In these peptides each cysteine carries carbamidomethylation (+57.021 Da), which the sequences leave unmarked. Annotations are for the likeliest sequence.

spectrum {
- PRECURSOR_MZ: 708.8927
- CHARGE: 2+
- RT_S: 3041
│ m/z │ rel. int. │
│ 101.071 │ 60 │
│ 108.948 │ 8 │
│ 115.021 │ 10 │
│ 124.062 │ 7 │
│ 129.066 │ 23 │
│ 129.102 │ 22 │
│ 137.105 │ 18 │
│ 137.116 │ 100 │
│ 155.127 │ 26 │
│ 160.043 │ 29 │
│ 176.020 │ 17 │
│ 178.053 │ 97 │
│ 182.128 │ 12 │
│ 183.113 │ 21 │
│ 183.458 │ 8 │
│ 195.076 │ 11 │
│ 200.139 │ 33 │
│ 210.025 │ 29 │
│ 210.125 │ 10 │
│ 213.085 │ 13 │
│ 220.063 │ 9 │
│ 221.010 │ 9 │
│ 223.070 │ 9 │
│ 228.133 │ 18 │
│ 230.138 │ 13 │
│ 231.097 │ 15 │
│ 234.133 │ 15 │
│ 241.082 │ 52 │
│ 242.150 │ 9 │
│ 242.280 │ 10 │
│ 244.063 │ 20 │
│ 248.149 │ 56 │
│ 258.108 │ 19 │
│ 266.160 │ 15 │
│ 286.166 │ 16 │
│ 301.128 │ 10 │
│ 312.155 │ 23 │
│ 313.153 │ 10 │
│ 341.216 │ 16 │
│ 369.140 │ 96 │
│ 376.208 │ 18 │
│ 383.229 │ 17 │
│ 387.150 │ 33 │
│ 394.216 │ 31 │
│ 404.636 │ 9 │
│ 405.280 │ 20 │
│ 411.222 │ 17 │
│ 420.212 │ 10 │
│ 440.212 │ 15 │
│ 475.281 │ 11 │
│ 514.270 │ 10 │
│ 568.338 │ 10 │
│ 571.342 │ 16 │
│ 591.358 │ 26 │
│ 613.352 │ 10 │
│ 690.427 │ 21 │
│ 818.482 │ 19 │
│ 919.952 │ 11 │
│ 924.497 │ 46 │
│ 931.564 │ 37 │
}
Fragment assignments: 137.12: y1-H2O, 101.07: imm. Q, 248.15: b2-H2O, 924.50: y8, 394.22: b3, 155.13: y1, 376.21: b3-H2O, 286.17: y2, 266.16: b2, 475.28: b4-H2O, 514.27: y4, 613.35: y5
ID: EK(+8.01)QVPVDVVEMK(+8.01)
Chance of being right: 99%
Other candidates: none
Backbone bonds with an ion: 7 of 11
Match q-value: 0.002
Organism: Homo sapiens
Observed mass: 1415.771 Da
Stretches of unproven order: E1-K2, P5-D7, V9-E10

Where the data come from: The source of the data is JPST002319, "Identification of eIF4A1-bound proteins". organism=Homo sapiens. SILAC labelling (light naive, heavy SBP-eIF4A1); streptavidin pulldown from lysates; pulldowns pooled; LC-MS/MS on Q Exactive. Experimental condition: strain: HEK293; material: cells; extract: streptavidin pulldown; silac mix: light naive cells vs heavy SBP-tagged eIF4A1-expressing cells. The peptides result from digestion with trypsin. MS used: Q Exactive.